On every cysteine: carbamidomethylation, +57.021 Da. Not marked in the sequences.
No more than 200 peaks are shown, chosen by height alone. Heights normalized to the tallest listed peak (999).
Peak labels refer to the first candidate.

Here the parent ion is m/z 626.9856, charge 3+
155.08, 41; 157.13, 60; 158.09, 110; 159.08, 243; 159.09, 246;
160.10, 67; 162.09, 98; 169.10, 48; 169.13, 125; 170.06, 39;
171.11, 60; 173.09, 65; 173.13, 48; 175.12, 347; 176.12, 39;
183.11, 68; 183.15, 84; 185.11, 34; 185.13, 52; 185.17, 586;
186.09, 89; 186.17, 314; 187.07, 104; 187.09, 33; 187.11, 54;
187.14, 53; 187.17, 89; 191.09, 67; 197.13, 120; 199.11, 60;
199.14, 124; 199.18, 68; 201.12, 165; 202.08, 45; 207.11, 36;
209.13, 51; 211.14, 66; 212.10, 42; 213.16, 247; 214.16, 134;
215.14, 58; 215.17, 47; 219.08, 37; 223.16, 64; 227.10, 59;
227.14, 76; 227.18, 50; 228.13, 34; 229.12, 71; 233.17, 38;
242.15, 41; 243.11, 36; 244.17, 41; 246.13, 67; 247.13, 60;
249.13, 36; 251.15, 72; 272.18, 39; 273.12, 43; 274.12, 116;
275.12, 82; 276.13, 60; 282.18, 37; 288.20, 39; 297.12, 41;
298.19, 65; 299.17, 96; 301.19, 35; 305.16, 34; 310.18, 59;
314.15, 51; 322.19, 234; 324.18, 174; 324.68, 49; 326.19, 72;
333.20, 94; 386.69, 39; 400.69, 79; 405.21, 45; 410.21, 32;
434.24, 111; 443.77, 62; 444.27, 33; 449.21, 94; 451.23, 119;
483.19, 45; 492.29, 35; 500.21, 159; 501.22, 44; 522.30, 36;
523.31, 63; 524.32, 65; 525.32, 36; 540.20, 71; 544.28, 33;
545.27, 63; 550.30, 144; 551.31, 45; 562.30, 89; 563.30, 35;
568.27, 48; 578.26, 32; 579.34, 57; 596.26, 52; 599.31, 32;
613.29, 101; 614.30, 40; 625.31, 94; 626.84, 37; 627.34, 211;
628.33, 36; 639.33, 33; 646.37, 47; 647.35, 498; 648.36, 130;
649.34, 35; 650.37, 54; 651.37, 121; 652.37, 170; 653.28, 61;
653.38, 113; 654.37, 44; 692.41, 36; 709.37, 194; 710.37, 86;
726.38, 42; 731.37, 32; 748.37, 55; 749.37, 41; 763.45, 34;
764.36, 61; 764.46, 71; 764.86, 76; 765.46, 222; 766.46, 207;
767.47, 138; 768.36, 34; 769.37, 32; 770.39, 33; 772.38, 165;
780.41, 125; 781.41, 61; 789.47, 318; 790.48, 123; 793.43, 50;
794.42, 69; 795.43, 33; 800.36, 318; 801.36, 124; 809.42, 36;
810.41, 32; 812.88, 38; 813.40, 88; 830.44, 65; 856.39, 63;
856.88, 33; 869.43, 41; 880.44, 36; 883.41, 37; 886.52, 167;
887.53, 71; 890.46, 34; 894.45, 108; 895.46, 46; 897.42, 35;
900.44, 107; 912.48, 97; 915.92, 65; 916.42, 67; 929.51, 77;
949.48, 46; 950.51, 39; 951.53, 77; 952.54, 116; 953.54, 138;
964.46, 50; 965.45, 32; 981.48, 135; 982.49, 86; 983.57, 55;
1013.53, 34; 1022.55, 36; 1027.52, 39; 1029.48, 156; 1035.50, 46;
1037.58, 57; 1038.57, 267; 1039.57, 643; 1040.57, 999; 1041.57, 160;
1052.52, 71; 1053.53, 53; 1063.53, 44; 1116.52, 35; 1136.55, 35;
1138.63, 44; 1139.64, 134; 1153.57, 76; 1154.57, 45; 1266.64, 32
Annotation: 159.08 -> a2, 159.09 -> imm(W), 160.10 -> imm(W) M+1, 187.07 -> b2, 297.12 -> b3-H2O, 333.20 -> y2, 434.24 -> y3, 483.19 -> b5-NH3, 500.21 -> b5, 501.22 -> b5 M+1, 544.28 -> y4-H2O, 545.27 -> y4-NH3, 562.30 -> y4, 563.30 -> y4 M+1, 568.27 -> y10-H2O^2, 596.26 -> b6-NH3, 613.29 -> b6, 614.30 -> b6 M+1, 625.31 -> y11-NH3^2, 709.37 -> y5, 710.37 -> y5 M+1, 726.38 -> b7, 780.41 -> y6, 781.41 -> y6 M+1, 809.42 -> b8-H2O, 880.44 -> b9-H2O, 894.45 -> y7, 895.46 -> y7 M+1, 964.46 -> y8-NH3, 965.45 -> y8-NH3 M+1, 981.48 -> y8, 982.49 -> y8 M+1, 1035.50 -> y9-NH3, 1052.52 -> y9, 1053.53 -> y9 M+1, 1136.55 -> y10-NH3, 1153.57 -> y10, 1154.57 -> y10 M+1, 1266.64 -> y11
Peptide call: DAQNALLTASNAFQTWK, probability 99%
Modified residues: none; Calculated mass: 1877.9272 Da; Error: +4.1 ppm; Share of listed intensity explained: 17%; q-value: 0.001

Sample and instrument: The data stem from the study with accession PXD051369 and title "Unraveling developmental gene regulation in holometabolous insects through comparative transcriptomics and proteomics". Species: Bombyx mori. Experimental condition: material: whole animal; time: pupa, day 3 post-pupation; stage: pupa. The digest was prepared with trypsin. Instrument: Orbitrap Exploris 480 (fragmentation by HCD).